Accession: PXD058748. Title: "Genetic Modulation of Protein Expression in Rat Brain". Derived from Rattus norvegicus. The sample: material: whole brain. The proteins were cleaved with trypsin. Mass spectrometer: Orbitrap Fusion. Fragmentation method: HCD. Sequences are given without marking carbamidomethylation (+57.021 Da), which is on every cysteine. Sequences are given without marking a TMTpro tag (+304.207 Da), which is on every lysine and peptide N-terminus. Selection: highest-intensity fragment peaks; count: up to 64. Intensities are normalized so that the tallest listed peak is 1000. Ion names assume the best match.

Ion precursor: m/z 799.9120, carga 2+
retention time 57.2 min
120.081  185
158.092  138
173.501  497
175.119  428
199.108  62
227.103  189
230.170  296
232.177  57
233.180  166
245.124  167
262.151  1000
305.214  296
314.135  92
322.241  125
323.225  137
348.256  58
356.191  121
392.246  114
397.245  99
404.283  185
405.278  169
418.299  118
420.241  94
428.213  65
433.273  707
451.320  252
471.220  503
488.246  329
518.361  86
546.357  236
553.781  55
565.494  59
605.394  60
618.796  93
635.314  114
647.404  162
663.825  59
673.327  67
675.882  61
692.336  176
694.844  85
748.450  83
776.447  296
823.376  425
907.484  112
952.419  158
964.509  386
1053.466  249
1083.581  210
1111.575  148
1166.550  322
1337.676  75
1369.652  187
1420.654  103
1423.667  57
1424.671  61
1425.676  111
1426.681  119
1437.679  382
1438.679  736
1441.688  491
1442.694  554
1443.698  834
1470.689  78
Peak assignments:
175.119 → y1 +R
262.151 → y2 +S
488.246 → y4 +PE
635.314 → y5 +F
692.336 → y6 +G
823.376 → y7 +M
952.419 → y8 +E
1053.466 → y9 +T
1166.550 → y10 +L
433.273 → b1 +Q
546.357 → b2 +L
647.404 → b3 +T
776.447 → b4 +E
907.484 → b5 +M
964.509 → b6 +G
1111.575 → b7 +F
1337.676 → b9 +PE
158.092 → y1-NH3
245.124 → y2-NH3
471.220 → y4-NH3
405.278 → a1
518.361 → a2
748.450 → a4
1083.581 → a7
199.108 → internal PE-CO
227.103 → internal PE
314.135 → internal PES
120.081 → immonium F
305.214 → cleaved tag
Candidate: QLTEMGFPESR
Confidence: 0.99
Chemical formula: C63[13C]7H112N16[15N]2O22S | Error: -0.0 ppm | Cleavages seen: 9 of 10 | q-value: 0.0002 | Protein: Ubiquitin-associated domain-containing protein 1 (Ubac1, Q5XIR9) | Position in protein: 199-209 | Stretches of unproven order: P8-E9